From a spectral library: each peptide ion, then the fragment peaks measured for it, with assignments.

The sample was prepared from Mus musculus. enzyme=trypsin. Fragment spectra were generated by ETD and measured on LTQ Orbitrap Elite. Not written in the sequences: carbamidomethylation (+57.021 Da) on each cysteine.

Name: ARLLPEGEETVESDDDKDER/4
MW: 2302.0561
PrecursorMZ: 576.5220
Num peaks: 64
159.101 900 z1
173.455 219
245.173 999 c2
358.256 826 c3
403.168 642 z3
524.379 365
531.267 581 z4
546.716 216 z9^2+
568.393 512 c5
646.293 274 z5
646.774 963 z11^2+
653.420 673
654.784 679
671.357 506 c12^2+
697.434 268 c6
711.295 327 z12^2+
714.870 544 c13^2+
739.685 287
748.693 378
772.391 659 c14^2+
772.882 436
775.809 577 z13^2+
812.337 858
812.834 980
829.903 254 c15^2+
830.396 284
864.433 260
865.433 453
868.850 518 z15^2+
876.351 484 z7
877.349 848 z7+H
878.363 360
883.498 287 c8
887.410 407 c16^2+
951.462 664 c17^2+
963.375 360 z8
964.391 285 z8+H
968.530 501
973.922 475 z17^2+
974.417 672 z17^2+ isotope
1008.965 216 c18^2+
1009.485 186
1012.541 799 c9
1030.453 599 z18^2+
1030.973 812
1051.991 193
1073.491 771 c19^2+
1088.046 201
1088.548 315
1089.034 176
1093.431 192 z9+H
1102.488 182
1109.018 318
1113.589 331 c10
1212.649 212 c11
1293.539 407 z11+H
1342.706 196
1428.732 293 c13
1429.739 341 c13 isotope
1544.769 176
1551.619 260
1737.696 219 z15+H
1738.676 224
1947.840 219 z17+H
Certainty: almost certain

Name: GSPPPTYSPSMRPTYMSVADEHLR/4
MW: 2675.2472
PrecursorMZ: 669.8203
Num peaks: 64
148.898 113
148.923 98
148.955 85
159.100 180 z1
173.466 92
272.185 328 z2
409.240 226 z3
538.282 181 z4
554.296 314 c6
653.312 312 z5
686.834 121 c13^2+
687.336 128 c13^2+ isotope
717.358 91 c7
737.358 95 c14^2+
748.901 120
749.416 89
779.882 233 z13^2+
780.388 341 z13^2+ isotope
789.404 95
790.409 100
799.360 96
823.414 166 z7
845.404 105 z14^2+
845.898 144 z14^2+ isotope
868.742 240
872.799 88
910.454 224 z8
914.495 107
927.929 145 c17^2+
928.432 215 c17^2+ isotope
977.452 101 c18^2+
978.475 91
980.969 90 z17^2+
981.486 108
988.486 116 c10
989.465 127
990.003 107
995.493 158
1004.011 222
1004.523 444
1005.510 999
1012.983 332 c19^2+
1062.494 143 z18^2+
1062.992 221 z18^2+ isotope
1070.496 150 c20^2+
1119.526 323 c11
1135.007 112 c21^2+
1135.514 251 c21^2+ isotope
1159.109 91
1182.563 93
1187.724 93
1203.540 218 c22^2+
1204.057 300
1260.103 181 c23^2+
1273.155 89
1302.594 95
1303.624 106
1305.596 141 z11
1309.165 96
1309.586 109
1482.806 85
1559.768 100 z13+H
1560.784 146 z13+H isotope
1756.823 100
Certainty: almost certain